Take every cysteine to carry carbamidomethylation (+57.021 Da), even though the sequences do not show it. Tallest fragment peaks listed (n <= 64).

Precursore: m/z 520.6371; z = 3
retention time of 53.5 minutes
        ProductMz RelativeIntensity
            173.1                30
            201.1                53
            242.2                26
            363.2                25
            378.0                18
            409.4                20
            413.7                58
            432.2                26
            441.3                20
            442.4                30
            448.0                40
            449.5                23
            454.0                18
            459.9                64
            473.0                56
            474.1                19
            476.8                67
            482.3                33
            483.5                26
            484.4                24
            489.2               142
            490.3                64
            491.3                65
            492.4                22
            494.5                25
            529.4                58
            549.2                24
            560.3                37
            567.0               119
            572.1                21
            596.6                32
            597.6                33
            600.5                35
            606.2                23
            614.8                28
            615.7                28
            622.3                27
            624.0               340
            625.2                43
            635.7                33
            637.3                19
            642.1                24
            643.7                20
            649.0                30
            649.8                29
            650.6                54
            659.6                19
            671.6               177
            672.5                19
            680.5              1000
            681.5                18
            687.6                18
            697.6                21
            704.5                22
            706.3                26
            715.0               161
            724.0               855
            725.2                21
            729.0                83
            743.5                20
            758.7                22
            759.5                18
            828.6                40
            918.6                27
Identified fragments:
  363.2 y3+
  491.3 y4+
  704.5 y6+
  409.4 y7++
  918.6 y8+
  459.9 y8++
  567.0 y10++
  624.0 y11++
  680.5 y12++
  724.0 y13++
  201.1 b2+
  529.4 b5+
  743.5 b7+
  671.6 y12-H2O++
  715.0 y13-H2O++
  492.4 y4+ isotope
What it could be:
* ISLNTLTLNVKSEK (0.99)
Elemental formula: C68H122N18O23
Intensity explained: 66%
Cleavages seen: 10 of 13

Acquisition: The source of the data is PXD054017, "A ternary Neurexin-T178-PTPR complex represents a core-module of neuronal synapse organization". Species listed for the study: Mus musculus and Rattus norvegicus. Experimental condition: material: brain membrane fraction; treatment: affinity purification with anti-TAFA2; method: Orbitrap Elite, CID top10. Enzyme: trypsin. The data were collected using CID fragmentation. Expect fragment mass errors of up to 0.5 m/z.